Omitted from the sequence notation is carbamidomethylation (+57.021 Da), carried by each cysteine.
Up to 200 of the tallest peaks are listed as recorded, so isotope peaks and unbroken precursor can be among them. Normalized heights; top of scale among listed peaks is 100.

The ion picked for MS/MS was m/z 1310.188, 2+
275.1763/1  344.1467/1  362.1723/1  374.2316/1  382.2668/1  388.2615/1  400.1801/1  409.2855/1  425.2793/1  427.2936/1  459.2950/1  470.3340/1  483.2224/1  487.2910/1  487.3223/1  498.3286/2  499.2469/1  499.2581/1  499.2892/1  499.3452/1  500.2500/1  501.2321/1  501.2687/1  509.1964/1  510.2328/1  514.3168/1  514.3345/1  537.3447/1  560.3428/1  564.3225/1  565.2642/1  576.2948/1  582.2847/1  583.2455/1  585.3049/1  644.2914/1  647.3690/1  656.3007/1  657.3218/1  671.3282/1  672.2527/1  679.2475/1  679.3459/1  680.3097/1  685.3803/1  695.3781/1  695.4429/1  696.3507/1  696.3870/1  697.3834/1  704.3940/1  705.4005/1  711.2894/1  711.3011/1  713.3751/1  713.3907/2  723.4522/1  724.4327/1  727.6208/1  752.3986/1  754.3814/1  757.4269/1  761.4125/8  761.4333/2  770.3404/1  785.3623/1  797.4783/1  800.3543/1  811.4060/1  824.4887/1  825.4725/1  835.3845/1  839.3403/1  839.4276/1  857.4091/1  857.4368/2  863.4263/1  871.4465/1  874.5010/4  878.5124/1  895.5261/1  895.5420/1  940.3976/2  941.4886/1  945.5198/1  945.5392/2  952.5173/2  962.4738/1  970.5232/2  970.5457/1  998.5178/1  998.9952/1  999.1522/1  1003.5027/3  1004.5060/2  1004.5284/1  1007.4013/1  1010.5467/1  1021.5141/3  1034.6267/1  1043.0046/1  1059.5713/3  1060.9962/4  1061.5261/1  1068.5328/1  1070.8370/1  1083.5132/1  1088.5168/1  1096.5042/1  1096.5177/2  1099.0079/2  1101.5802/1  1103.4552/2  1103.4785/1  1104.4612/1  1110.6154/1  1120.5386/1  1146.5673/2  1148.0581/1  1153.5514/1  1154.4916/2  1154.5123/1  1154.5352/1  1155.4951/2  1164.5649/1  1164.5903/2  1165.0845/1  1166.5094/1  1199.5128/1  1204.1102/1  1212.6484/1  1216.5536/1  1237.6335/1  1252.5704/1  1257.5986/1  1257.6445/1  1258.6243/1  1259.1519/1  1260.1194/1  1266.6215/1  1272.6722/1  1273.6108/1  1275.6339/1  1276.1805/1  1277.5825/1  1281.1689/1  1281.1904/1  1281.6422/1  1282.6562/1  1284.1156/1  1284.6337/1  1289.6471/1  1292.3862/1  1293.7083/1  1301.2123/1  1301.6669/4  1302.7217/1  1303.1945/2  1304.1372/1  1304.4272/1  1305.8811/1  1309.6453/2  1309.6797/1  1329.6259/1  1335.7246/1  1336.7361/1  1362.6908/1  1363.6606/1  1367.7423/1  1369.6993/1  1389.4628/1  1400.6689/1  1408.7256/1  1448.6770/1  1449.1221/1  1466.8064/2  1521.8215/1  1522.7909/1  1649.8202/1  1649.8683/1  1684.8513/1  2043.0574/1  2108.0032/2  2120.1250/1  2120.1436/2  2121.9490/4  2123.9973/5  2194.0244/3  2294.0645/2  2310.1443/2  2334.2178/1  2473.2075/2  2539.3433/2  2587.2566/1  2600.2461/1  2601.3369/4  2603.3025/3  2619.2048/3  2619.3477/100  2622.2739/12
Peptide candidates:
- VDANVTIGSIADQYINAIGGSTALQK (prob. 90%)
Chemical formula: C113H187N31O40 | Bond coverage: 19 of 25 | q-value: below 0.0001 | Source protein: Insulinase family protein (D1632_15190, A0A3M7L815) | Residues: 475-500
Peak labels: 275.18 is y(2); 388.26 is y(3); 400.18 is b(4); 459.30 is y(4); 499.25 is b(5); 560.34 is y(5); 582.28 is b(6)-18; 647.37 is y(6); 695.38 is b(7)-18; 696.35 is b(7)-17; 704.39 is y(7); 713.38 is b(7); 752.40 is b(8)-18; 761.41 is y(8); 839.43 is b(9)-18; 857.44 is b(9); 874.50 is y(9); 945.54 is y(10); 952.52 is b(10)-18; 970.52 is b(10); 1010.55 is y(20)^2+; 1059.57 is y(11); 1101.58 is y(22)-18^2+; 1110.62 is y(22)^2+; 1266.62 is b(13)-18; 1284.63 is b(13); 1301.67 is parent-17^2+; 1335.72 is y(13); 1336.74 is y(13) M+1; 1649.87 is y(16); 2334.22 is y(23); 2473.21 is b(25); 2619.35 is parent

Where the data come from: This sample is of Chryseobacterium nematophagum origin. Sample conditions: material: culture supernatant (secreted proteins); genotype: wild type; time: overnight culture; extract: TCA precipitation. Enzyme used for proteolysis: trypsin. The instrument in this experiment was timsTOF HT.